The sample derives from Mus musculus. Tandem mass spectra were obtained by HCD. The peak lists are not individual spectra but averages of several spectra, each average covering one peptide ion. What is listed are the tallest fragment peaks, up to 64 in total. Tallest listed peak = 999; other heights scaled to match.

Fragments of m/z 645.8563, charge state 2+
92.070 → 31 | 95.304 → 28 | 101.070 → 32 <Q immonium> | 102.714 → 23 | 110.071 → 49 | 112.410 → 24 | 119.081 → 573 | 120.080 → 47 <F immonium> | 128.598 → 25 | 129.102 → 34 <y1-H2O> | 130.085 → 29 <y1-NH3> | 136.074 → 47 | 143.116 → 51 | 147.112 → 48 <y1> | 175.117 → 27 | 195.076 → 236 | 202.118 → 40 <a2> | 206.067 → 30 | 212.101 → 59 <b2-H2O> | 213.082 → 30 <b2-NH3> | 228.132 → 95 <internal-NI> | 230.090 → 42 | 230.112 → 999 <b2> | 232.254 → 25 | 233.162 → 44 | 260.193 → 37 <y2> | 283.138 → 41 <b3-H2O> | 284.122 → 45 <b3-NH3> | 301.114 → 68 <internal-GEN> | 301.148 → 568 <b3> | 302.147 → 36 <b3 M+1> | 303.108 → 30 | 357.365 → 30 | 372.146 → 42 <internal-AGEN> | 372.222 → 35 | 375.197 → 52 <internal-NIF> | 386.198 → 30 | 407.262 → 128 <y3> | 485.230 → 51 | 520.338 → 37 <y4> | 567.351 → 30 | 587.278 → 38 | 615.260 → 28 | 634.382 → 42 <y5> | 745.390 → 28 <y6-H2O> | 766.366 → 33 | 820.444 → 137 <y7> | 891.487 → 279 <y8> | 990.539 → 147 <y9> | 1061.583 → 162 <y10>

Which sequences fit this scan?
TQAVAGENIFIK
Conf.: 99%